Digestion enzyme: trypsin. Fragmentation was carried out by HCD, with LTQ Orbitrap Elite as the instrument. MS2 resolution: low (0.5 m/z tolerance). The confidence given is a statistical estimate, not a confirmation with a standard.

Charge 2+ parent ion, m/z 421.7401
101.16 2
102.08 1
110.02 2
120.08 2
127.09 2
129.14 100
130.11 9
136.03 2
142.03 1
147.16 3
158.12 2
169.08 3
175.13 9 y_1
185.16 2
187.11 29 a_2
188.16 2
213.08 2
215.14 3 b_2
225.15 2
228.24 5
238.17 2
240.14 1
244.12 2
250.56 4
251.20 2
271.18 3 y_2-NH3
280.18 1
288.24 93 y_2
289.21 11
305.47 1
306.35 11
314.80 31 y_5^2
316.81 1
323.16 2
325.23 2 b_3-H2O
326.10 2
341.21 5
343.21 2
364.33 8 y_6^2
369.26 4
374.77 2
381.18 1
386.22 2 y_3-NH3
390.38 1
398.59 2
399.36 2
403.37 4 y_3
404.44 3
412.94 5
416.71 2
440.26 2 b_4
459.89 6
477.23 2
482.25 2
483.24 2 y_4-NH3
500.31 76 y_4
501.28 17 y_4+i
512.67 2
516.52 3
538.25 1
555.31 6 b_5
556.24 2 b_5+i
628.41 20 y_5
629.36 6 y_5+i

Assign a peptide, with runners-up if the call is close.
DVKPDLR 99%

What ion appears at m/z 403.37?
m/z 403.37 is assigned as y_3, that is, the last 3 residues (DLR), charge 1+.

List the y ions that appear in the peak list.
y1, y2, y3, y4, y5 and y6.

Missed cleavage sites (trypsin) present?
No site was missed.

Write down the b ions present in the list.
b2, b4 and b5.